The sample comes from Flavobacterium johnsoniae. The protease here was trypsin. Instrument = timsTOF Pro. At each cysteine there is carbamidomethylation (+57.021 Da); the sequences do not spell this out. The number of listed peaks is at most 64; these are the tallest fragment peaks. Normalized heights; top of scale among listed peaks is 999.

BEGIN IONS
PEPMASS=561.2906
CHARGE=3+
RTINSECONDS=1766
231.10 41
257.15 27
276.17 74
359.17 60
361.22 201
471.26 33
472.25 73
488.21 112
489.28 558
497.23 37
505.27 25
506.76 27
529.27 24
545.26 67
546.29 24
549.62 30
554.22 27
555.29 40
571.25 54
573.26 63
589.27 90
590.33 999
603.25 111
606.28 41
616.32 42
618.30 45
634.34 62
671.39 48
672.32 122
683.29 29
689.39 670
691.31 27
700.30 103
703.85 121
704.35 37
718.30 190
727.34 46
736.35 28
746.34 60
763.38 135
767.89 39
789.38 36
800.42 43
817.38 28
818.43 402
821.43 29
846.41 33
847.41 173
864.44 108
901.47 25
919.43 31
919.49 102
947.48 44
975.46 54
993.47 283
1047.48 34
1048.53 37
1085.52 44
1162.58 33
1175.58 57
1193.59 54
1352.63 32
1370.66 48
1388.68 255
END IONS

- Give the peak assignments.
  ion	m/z
y(5)	590.33
y(6)	689.39
y(4)	489.28
y(7)	818.43
b(8)	993.47
y(12)-H2O	1388.68
y(3)	361.22
int. PFNETE	718.30
b(7)-NH3	847.41
b(6)	763.38
y(12)++	703.85
int. PFNE	488.21
b(7)	864.44
y(8)	919.49
int. PFNET	589.27
b(2)	276.17
y(4)-NH3	472.25
b(5)	634.34
int. PFN	359.17
b(6)-NH3	746.34
b(10)-H2O	1175.58
b(8)-H2O	975.46
b(10)	1193.59
y(6)-H2O	671.39
y(7)-H2O	800.42
b(5)-H2O	616.32
precursor-H2O+++	555.29
y(13)++	767.89
y(9)	1048.53
b(8)++	497.23
y(10)	1162.58
b(7)-H2O	846.41
y(4)-H2O	471.26
y(8)-H2O	901.47

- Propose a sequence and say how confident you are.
  FKPFNETEVTQSVR, probability 99%

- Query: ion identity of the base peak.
  What appears at m/z 590.33 is y(5), namely the last 5 residues (TQSVR), charge 1+.

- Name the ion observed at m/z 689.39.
  Ion: y(6). m/z: 689.39. Corresponds to the last 6 residues (VTQSVR), charge 1+.

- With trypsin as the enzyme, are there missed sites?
  No, none.

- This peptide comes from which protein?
  Lipoprotein (SAMN05444388_11554, A0A1M5UZ77), residues 64 to 77 (shared; other genes: 1).